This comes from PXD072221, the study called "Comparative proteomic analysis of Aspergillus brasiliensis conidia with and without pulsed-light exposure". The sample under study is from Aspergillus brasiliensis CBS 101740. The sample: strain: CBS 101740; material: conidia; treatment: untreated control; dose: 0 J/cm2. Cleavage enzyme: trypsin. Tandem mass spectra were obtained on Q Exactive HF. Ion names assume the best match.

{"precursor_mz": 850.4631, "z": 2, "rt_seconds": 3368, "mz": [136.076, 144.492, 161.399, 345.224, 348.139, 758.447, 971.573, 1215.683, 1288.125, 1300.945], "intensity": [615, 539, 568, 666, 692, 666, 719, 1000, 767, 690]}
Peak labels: 345.22 = y3, 758.45 = y7, 971.57 = y9, 1215.68 = y11
Candidate peptides:
  ALDNAMLNVGLKDVAR (prob. 90%)
Mods: none
Intensity explained: 44%
Cleavages seen: 4 of 15
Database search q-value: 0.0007
Taxon: Aspergillus brasiliensis
Precursor neutral mass: 1698.912 Da